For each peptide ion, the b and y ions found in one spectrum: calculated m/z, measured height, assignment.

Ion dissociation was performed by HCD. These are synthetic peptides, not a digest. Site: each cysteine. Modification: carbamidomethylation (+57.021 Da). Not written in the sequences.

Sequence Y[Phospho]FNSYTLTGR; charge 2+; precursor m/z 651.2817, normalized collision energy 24
175.1190, 6% (y1)
232.1404, 39% (y2)
333.1881, 57% (y3)
391.1053, 43% (b2)
446.2722, 35% (y4)
456.2327, 5% (y8^2)
505.1483, 19% (b3)
529.7669, 5% (y9^2)
547.3198, 97% (y5)
592.1803, 32% (b4)
710.3832, 57% (y6)
755.2437, 7% (b5)
797.4152, 75% (y7)
856.2913, 8% (b6)
911.4581, 100% (y8)
969.3754, 2% (b7)
1070.4231, 5% (b8)

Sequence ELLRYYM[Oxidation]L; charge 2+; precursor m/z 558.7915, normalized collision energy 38
132.1019, 74% (y1)
243.1339, 48% (b2)
279.1373, 45% (y2)
512.3191, 81% (b4)
675.3824, 71% (b5)
761.3651, 32% (y5)
838.4457, 100% (b6)
874.4492, 48% (y6)
985.4811, 19% (b7)

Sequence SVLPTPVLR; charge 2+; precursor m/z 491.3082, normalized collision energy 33
175.1190, 6% (y1)
187.1077, 77% (b2)
242.6657, 11% (y4^2)
288.2030, 2% (y2)
293.1896, 3% (y5^2)
300.1918, 8% (b3)
341.7159, 40% (y6^2)
387.2714, 2% (y3)
398.2580, 9% (y7^2)
484.3242, 45% (y4)
585.3719, 12% (y5)
682.4246, 100% (y6)
795.5087, 14% (y7)

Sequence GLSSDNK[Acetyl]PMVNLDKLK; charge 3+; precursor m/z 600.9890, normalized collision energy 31
147.1128, 9% (y1)
171.1128, 25% (b2)
258.1448, 8% (b3)
260.1969, 6% (y2)
388.2918, 8% (y3)
503.3188, 7% (y4)
529.3074, 15% (y9^2)
574.2467, 22% (b6)
614.3601, 9% (y10^2)
616.4028, 6% (y5)
671.3816, 5% (y11^2)
728.8951, 12% (y12^2)
730.4457, 22% (y6)
772.4111, 14% (y13^2)
815.9271, 39% (y14^2)
829.5142, 14% (y7)
960.5547, 6% (y8)
1057.6074, 100% (y9)
1227.7130, 3% (y10)

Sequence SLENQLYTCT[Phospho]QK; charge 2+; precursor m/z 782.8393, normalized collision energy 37
147.1128, 27% (y1)
201.1234, 100% (b2)
275.1714, 18% (y2)
330.1660, 26% (b3)
444.2089, 25% (b4)
456.1854, 9% (y3)
572.2675, 21% (b5)
616.2161, 13% (y4)
685.3515, 20% (b6)
717.2637, 52% (y5)
880.3270, 65% (y6)
993.4111, 37% (y7)

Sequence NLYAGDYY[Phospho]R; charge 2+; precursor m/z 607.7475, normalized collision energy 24
175.1190, 2% (y1)
228.1343, 42% (b2)
391.1976, 40% (b3)
412.6524, 1% (y6^2)
418.1486, 2% (y2)
462.2347, 8% (b4)
494.1840, 18% (y7^2)
550.7261, 3% (y8^2)
581.2119, 9% (y3)
696.2389, 7% (y4)
753.2604, 58% (y5)
824.2975, 85% (y6)
987.3608, 100% (y7)

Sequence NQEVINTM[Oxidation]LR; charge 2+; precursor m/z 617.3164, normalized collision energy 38
175.1190, 43% (y1)
243.1088, 100% (b2)
288.2030, 12% (y2)
372.1514, 70% (b3)
435.2384, 6% (y3)
471.2198, 7% (b4)
536.2861, 16% (y4)
650.3290, 49% (y5)
763.4131, 55% (y6)
862.4815, 29% (y7)
991.5241, 20% (y8)

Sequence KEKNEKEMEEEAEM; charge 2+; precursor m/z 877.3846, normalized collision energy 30
150.0583, 8% (y1)
258.1448, 4% (b2)
279.1009, 7% (y2)
350.1380, 4% (y3)
386.2398, 7% (b3)
479.1806, 3% (y4)
500.2827, 4% (b4)
509.2553, 3% (b8^2)
573.7766, 6% (b9^2)
608.2232, 2% (y5)
629.3253, 11% (b5)
638.2979, 17% (b10^2)
702.8192, 43% (b11^2)
737.2658, 1% (y6)
738.3378, 79% (b12^2)
748.8158, 3% (y12^2)
757.4203, 11% (b6)
802.8591, 100% (b13^2)
813.3371, 4% (y13^2)
886.4629, 8% (b7)
1017.5034, 9% (b8)
1125.4438, 3% (y9)
1146.5459, 10% (b9)
1275.5885, 8% (b10)
1368.5294, 1% (y11)
1404.6311, 4% (b11)
1475.6682, 2% (b12)

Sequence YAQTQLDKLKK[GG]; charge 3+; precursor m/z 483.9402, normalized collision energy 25
235.1077, 26% (b2)
261.1557, 7% (y1)
315.7185, 2% (y4^2)
363.1663, 4% (b3)
373.2320, 1% (y5^2)
389.2507, 3% (y2)
429.7740, 2% (y6^2)
493.8033, 4% (y7^2)
502.3347, 2% (y3)
544.3271, 33% (y8^2)
592.2725, 1% (b5)
608.3564, 95% (y9^2)
630.4297, 3% (y4)
643.8750, 100% (y10^2)
745.4567, 4% (y5)
858.5407, 4% (y6)
986.5993, 2% (y7)
1087.6470, 2% (y8)

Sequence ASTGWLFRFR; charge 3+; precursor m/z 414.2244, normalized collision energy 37
159.0764, 41% (b2)
175.1190, 67% (y1)
239.6479, 4% (y3^2)
313.1821, 18% (y4^2)
322.1874, 36% (y2)
369.7241, 55% (y5^2)
462.7638, 52% (y6^2)
478.2885, 4% (y3)
491.2745, 100% (y7^2)
541.7983, 60% (y8^2)
585.3143, 38% (y9^2)
625.3569, 16% (y4)
738.4410, 16% (y5)
924.5203, 2% (y6)
981.5417, 2% (y7)

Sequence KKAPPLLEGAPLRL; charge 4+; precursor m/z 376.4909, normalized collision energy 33
129.1022, 8% (b2^2)
132.1019, 3% (y1)
249.6736, 80% (y4^2)
250.1742, 20% (b7^3)
257.1972, 2% (b2)
261.6736, 5% (b5^2)
288.2030, 26% (y2)
318.2156, 13% (b6^2)
328.2343, 3% (b3)
374.7576, 11% (b7^2)
401.2871, 53% (y3)
425.2871, 3% (b4)
439.2789, 5% (b8^2)
467.7896, 9% (b9^2)
498.3398, 100% (y4)
503.3082, 1% (b10^2)
626.3984, 3% (y6)
635.4239, 12% (b6)
748.5080, 3% (b7)

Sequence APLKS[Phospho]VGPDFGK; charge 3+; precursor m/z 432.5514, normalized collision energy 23
147.1128, 12% (y1)
169.0972, 24% (b2)
204.1343, 8% (y2)
282.1448, 40% (y5^2)
282.1812, 4% (b3)
310.6556, 20% (y6^2)
351.2027, 28% (y3)
367.1859, 4% (b7^2)
410.2762, 12% (b4)
466.2296, 12% (y4)
507.7364, 20% (y9^2)
563.2824, 60% (y5)
564.2784, 100% (y10^2)
612.8049, 100% (y11^2)
620.3038, 32% (y6)
719.3723, 8% (y7)
733.3644, 8% (b7)
886.3706, 8% (y8)

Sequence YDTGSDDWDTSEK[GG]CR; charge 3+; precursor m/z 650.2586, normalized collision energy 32
175.1190, 15% (y1)
279.0975, 56% (b2)
335.1496, 31% (y2)
380.1452, 4% (b3)
397.1847, 6% (y5^2)
447.7085, 6% (y6^2)
577.2875, 45% (y3)
655.7751, 4% (y9^2)
706.3301, 41% (y4)
793.3621, 83% (y5)
835.8392, 13% (y13^2)
894.4098, 81% (y6)
1009.4367, 100% (y7)
1195.5160, 29% (y8)
1310.5430, 11% (y9)
1425.5699, 7% (y10)

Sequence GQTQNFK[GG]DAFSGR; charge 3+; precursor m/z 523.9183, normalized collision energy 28
175.1190, 10% (y1)
186.0873, 37% (b2)
232.1404, 6% (y2)
233.6241, 3% (y4^2)
287.1350, 7% (b3)
319.1725, 43% (y3)
447.7250, 31% (y7^2)
459.7250, 2% (b7^2)
466.2408, 66% (y4)
521.2593, 22% (y8^2)
529.2365, 2% (b5)
537.2780, 46% (y5)
578.2807, 21% (y9^2)
642.3100, 7% (y10^2)
652.3049, 100% (y6)
676.3049, 9% (b6)
692.8339, 71% (y11^2)
698.3180, 2% (b12^2)
894.4428, 12% (y7)
918.4428, 3% (b7)
1041.5112, 6% (y8)
1155.5542, 12% (y9)